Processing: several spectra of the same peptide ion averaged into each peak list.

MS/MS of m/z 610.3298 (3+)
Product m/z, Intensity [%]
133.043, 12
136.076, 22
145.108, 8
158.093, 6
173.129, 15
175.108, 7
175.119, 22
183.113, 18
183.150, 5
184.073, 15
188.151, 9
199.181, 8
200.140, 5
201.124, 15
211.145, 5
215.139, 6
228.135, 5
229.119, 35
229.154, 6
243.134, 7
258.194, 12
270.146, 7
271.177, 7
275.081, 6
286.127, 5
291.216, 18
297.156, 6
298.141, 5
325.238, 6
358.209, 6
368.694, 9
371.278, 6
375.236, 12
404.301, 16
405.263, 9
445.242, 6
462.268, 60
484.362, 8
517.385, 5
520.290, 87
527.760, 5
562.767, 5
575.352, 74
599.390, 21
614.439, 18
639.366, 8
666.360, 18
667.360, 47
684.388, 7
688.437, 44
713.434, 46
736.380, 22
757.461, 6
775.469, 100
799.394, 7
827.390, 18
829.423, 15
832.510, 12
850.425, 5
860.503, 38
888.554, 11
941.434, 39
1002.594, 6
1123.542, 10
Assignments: y1 = 175.119; y3 = 375.236; y4 = 462.268; y5 = 575.352; y6 = 688.437; y7 = 775.469; y8 = 888.554; y9 = 1002.594; b1 = 258.194; b2 = 405.263; b3 = 520.290; b4 = 667.360; b5 = 827.390; b6 = 941.434; y1-NH3 = 158.093; y2-NH3 = 271.177; y3-NH3 = 358.209; y4-NH3 = 445.242; y7-H2O = 757.461; b8-H2O = 1123.542; a4 = 639.366; a5 = 799.394; int LS-CO = 173.129; int LS-H2O = 183.113; int NL-CO = 200.140; int LS = 201.124; int NL = 228.135; int C[Carbamidomethyl]N = 275.081; C(cam) immonium = 133.043; intact tag = 145.108
ID: [iTRAQ4plex]-LFDFC[Carbamidomethyl]NLSLLSSLR
Confidence: very high, 99%
PTMs: an iTRAQ 4-plex tag on the N-terminus and carbamidomethylation on C5 | Calculated mass: 1827.9675 Da | Matched intensity: 61% | Stretches of unproven order: S12-L13

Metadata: Species of origin: Plasmodium falciparum. Dissociation method: HCD.